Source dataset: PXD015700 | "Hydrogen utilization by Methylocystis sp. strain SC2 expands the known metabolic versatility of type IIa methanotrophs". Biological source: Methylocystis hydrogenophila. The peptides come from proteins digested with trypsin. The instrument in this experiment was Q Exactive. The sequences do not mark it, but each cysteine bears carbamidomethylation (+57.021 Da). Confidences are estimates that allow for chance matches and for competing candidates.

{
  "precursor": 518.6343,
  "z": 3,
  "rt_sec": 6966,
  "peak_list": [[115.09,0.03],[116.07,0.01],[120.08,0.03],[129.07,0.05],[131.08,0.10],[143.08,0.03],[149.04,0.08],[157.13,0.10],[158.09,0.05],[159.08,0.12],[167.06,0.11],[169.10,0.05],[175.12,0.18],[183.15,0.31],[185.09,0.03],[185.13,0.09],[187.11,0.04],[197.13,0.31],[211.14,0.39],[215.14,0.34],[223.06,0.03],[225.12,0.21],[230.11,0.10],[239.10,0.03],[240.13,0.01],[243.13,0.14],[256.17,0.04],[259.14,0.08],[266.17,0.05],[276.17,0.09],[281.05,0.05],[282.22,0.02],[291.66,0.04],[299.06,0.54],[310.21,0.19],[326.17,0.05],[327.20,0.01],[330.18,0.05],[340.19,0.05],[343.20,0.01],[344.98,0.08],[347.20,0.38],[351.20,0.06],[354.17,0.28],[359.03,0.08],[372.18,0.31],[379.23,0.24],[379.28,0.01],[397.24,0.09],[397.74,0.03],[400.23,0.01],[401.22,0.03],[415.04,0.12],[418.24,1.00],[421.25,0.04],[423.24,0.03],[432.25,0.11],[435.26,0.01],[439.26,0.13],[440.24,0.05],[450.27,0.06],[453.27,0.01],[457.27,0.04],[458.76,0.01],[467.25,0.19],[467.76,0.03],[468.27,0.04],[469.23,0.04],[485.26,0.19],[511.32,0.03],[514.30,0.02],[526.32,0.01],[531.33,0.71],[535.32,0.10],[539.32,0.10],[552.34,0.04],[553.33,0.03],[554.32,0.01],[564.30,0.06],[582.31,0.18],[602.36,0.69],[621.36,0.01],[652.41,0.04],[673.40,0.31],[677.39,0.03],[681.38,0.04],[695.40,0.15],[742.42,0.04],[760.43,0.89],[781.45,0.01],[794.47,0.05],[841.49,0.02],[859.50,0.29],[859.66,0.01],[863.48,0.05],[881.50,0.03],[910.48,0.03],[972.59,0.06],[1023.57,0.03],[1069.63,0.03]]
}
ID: EIEIPLVSAALAATR
Reliability: 99%
Theoretical neutral mass: 1552.8825 Da | Precursor error: -0.9 ppm | Share of listed intensity explained: 77% | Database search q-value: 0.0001 | Observed mass: 1552.881 Da
Labelled peaks: 175.12: y(1) | 276.17: y(2) | 347.20: y(3) | 418.24: y(4) | 531.33: y(5) | 266.17: y(5)^2 | 602.36: y(6) | 673.40: y(7) | 760.43: y(8) | 859.50: y(9) | 972.59: y(10) | 1069.63: y(11) | 535.32: y(11)^2 | 243.13: b(2) | 372.18: b(3) | 485.26: b(4) | 582.31: b(5) | 695.40: b(6) | 794.47: b(7) | 881.50: b(8) | 1023.57: b(10) | 158.09: y(1)-NH3 | 259.14: y(2)-NH3 | 330.18: y(3)-NH3 | 400.23: y(4)-H2O | 401.22: y(4)-NH3 | 514.30: y(5)-NH3 | 742.42: y(8)-H2O | 841.49: y(9)-H2O | 421.25: y(9)-H2O^2 | 526.32: y(11)-H2O^2 | 225.12: b(2)-H2O | 354.17: b(3)-H2O | 467.25: b(4)-H2O | 564.30: b(5)-H2O | 677.39: b(6)-H2O | 863.48: b(8)-H2O | 215.14: a(2) | 457.27: a(4) | 115.09: int AA-CO | 131.08: int SA-CO | 143.08: int AA | 157.13: int AL-CO | 159.08: int SA | 169.10: int VS-H2O | 183.15: int IP-CO | 185.13: int AL | 187.11: int VS | 211.14: int IP | 230.11: int SAA | 256.17: int AAL | 310.21: int PLV | 327.20: int AALA | 340.19: int EIP | 343.20: int SAAL | 397.24: int PLVS | 453.27: int IEIP | 539.32: int PLVSAA